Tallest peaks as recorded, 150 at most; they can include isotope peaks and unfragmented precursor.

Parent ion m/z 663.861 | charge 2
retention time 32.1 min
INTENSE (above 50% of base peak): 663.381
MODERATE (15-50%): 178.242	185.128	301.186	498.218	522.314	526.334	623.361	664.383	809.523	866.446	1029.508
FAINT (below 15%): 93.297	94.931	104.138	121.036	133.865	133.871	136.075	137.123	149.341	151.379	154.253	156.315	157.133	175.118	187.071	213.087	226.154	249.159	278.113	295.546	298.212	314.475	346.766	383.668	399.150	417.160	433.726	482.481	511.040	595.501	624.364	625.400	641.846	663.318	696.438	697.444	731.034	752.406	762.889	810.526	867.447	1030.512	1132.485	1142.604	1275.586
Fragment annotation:
175.118	y(1) +R
522.314	y(4) +PLH
623.361	y(5) +T
752.406	y(6) +E
866.446	y(7) +N
433.726	y(7) 2+
1029.508	y(8) +Y
185.128	b(2) +IA
298.212	b(3) +L
157.133	a(2)
278.113	internal YN
136.075	Imm-Y
624.364	y(5) isotope
867.447	y(7) isotope
1030.512	y(8) isotope
Putative peptide: IALYNETPLHR - 99%
Modified residues: none; Elemental formula: C60H95N17O17; Intensity explained: 35%; Observed mass: 1325.707 Da; Order taken from the database: I1-A2, P8-H10
Looks chimeric with: DAETVIAVPKPGK, 2+, precursor 662.88. Ions: b(2) 187.071, y(3) 301.186, b(4) 417.160, y(5) 526.334, y(6) 625.400, y(7) 696.438, y(8) 809.523

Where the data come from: Taxonomy: Prevotella intermedia ATCC 25611 = DSM 20706. Recorded for this sample: strain: ATCC 25611; medium: brain-heart infusion and tryptic soy broth with hemin, vitamin K and cysteine; time: 24 h growth. Proteins were cut into peptides with trypsin. Setup: Orbitrap Fusion Lumos, HCD.